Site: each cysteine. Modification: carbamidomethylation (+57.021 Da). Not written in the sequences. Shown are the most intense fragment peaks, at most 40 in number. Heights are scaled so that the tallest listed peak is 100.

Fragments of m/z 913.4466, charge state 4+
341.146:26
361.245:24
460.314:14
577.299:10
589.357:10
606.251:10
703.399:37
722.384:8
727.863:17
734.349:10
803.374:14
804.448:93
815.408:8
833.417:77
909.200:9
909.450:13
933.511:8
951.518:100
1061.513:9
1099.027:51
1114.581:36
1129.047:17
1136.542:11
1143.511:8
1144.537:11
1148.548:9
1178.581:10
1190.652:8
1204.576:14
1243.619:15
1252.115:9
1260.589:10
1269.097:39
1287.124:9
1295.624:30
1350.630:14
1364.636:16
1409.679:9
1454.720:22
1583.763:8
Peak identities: 361.245 y3 +LTK, 460.314 y4 +V, 589.357 y5 +E, 703.399 y6 +N, 804.448 y7 +T, 951.518 y8 +F, 1114.581 y9 +Y, 1243.619 y10 +E, 1454.720 y12 +PN, 727.863 y12 2+, 1583.763 y13 +E, 1129.047 y18 2+, 1178.581 y19 2+ +V, 1252.115 y20 2+ +F, 1409.679 y23 2+ +PMS, 577.299 b5, 833.417 b8 +AGQ, 1061.513 b10 +PM, 1148.548 b11 +S, 1099.027 b19 2+, 1204.576 b21 2+ +PN, 1269.097 b22 2+ +E, 1350.630 b23 2+ +Y, 933.511 y8-H2O, 1287.124 y21-NH3 2+, 815.408 b8-H2O, 1260.589 b22-NH3 2+, 341.146 int EPN
Best candidate: VKFSDAGQPMSFVLEFHFEPNEYFTNEVLTK - secure
Modifications: none | Theoretical neutral mass: 3649.7439 Da | Mass error: +3.7 ppm | Matched intensity: 82% | Residues the ladder does not order: V1-D5, A6-Q8, P9-M10, L14-F18, P20-N21, L29-K31

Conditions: organism=Homo sapiens. Sample conditions: strain: HEK293T; material: cells; treatment: MAGED2 R446C bait; genotype: MAGED2 R446C. The digestion used trypsin. Tandem mass spectra were obtained by HCD.